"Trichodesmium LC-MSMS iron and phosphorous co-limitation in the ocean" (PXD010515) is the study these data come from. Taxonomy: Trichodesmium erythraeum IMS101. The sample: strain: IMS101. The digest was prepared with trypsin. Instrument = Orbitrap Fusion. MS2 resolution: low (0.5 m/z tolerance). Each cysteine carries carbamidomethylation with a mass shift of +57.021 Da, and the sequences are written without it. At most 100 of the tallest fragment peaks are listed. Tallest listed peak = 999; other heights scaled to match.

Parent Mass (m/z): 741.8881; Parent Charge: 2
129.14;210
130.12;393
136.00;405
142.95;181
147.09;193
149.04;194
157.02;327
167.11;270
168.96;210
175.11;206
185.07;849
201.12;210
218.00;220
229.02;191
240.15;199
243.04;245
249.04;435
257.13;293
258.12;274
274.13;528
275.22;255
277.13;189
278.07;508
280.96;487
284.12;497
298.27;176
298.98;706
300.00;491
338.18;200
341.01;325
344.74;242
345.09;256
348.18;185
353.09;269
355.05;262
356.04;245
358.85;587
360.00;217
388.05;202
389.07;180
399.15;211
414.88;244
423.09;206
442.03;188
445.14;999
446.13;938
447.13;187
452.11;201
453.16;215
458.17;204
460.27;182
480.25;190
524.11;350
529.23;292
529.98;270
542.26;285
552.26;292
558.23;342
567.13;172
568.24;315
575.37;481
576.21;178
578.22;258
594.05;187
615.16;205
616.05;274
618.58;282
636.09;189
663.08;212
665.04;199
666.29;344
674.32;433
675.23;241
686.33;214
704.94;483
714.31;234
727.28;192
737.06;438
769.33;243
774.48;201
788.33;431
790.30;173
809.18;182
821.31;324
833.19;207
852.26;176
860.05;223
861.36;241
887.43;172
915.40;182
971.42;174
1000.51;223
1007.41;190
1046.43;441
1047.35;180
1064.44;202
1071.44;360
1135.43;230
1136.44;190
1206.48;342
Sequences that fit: {"IAVAEM(ox)M(ox)FIGIQK": 0.99}
Mods: oxidation on M6 and oxidation on M7; Chemical formula: C66H111N15O19S2; Mass error: -0.4 ppm; Matched intensity: 14%; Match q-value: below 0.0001; Protein: Transcription antitermination protein NusB (nusB, Q118A6); Species: Trichodesmium erythraeum; Observed mass: 1481.762 Da; Order not shown by the fragments: I1-A2, E5-M6, I11-Q12
Matched peaks: 147.09 is y1, 388.05 is y3, 445.14 is y4, 558.23 is y5, 353.09 is y6^2, 852.26 is y7, 185.07 is b2, 284.12 is b3, 355.05 is b4, 157.02 is a2